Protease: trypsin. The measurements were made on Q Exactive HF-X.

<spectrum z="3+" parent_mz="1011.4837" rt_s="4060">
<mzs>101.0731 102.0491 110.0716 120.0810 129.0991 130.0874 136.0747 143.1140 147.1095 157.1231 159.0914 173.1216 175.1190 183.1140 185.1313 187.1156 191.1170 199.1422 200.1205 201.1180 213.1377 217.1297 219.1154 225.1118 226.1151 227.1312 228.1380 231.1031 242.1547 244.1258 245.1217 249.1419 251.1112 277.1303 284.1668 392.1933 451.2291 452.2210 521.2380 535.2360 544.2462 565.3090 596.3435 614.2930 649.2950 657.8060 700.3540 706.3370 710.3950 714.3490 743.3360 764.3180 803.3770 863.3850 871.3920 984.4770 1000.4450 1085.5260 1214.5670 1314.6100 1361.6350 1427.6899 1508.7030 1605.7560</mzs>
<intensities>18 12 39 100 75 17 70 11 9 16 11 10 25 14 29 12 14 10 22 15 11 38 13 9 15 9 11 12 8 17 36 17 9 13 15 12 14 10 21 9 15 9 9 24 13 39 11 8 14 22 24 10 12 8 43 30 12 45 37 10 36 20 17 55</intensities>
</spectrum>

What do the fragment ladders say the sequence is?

The neutral mass calculated from the precursor m/z 1011.4837 and charge 3+ is 3031.429 Da.

y ladder (C-terminus first), start = water + proton (19.018):
y1 175.1190: +156.1012 = R
y3 451.2291: +276.1101 = a gap, perhaps E + F
y4 614.2930: +163.0639 = Y
y5 743.3360: +129.0430 = E
y6 871.3920: +128.0560 = Q
y7 984.4770: +113.0850 = L/I
y8 1085.5260: +101.0490 = T
y9 1214.5670: +129.0410 = E
y10 1361.6350: +147.0680 = F
y11 1508.7030: +147.0680 = F
y12 1605.7560: +97.0530 = P
From the final y ion to the whole peptide (MH+): 1426.68 = a stretch that the mass alone does not identify

b series, read from the N-terminus, beginning at a proton (1.007):
b(n) 521.2380: +520.2307 = a stretch that the mass alone does not identify
b(n) 649.2950: +128.0570 = Q
b(n) 764.3180: +115.0230 = D
b(n) 863.3850: +99.0670 = V
b(n) 1000.4450: +137.0600 = H
b(n) 1314.6100: +314.1650 = a gap, perhaps K + W
b(n) 1427.6899: +113.0799 = L/I

Combined: {520.2307}QDVH{314.1650}LPFFETLQEY{276.1101}R. These steps give only the mass of each gap. Mass does not tell L from I, so L stands for either.

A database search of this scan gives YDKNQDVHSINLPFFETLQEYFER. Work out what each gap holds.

- YDKN: calculated 520.228, observed 520.2307
- SIN: calculated 314.159, observed 314.1650
- FE: calculated 276.111, observed 276.1101
Its calculated mass is 3031.435 Da, and the precursor gives 3031.429.

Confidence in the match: 99%
Peak assignments:
175.1190,y1+
451.2291,y3+
226.1151,y3++
614.2930,y4+
743.3360,y5+
871.3920,y6+
984.4770,y7+
1085.5260,y8+
1214.5670,y9+
1361.6350,y10+
1508.7030,y11+
1605.7560,y12+
803.3770,y12++
521.2380,b4+
649.2950,b5+
764.3180,b6+
863.3850,b7+
1000.4450,b8+
544.2462,b9++
1314.6100,b11+
657.8060,b11++
1427.6899,b12+
714.3490,b12++
535.2360,b9-H2O++
392.1933,internal PFF
452.2210,internal HSIN
110.0716,Imm-H
120.0810,Imm-F
136.0747,Imm-Y